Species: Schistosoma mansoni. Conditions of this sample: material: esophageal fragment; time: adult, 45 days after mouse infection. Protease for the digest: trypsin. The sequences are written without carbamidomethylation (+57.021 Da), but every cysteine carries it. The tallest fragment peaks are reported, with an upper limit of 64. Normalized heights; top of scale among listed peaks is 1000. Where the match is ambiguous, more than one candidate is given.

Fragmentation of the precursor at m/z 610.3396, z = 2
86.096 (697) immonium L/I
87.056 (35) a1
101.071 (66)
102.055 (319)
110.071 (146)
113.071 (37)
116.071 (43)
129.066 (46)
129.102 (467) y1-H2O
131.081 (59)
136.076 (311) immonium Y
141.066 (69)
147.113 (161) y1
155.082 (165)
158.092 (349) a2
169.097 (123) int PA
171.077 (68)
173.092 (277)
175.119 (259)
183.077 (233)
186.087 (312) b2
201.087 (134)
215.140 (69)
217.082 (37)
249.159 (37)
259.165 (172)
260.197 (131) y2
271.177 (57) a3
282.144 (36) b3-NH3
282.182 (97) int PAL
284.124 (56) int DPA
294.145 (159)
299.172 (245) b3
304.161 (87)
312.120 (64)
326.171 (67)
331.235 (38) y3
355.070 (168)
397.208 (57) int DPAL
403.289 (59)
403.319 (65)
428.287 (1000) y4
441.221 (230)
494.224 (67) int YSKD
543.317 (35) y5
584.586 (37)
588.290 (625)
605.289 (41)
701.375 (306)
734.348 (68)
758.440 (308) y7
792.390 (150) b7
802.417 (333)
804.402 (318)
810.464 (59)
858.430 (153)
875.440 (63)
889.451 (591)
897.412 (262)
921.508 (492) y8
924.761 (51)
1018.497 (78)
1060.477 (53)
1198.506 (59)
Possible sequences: {"NALYSKDPALK": "near certain, 99%"}
Modifications: none | Precursor mass error: +3.1 ppm | Intensity explained: 46% | Backbone bonds with an ion: 8 of 10 | Protein match: Putative importin beta-1 (G4VHN1) | Protein positions: 67-77 | Measured neutral mass: 1218.665 Da
Probable second peptide in the scan: EAESTIFHER, 2+, precursor 609.79. Ions: 175.119 (y1), 201.087 (b2), 304.161 (y2), 441.221 (y3), 588.290 (y4), 701.375 (y5), 802.417 (y6), 889.451 (y7), 1018.497 (y8)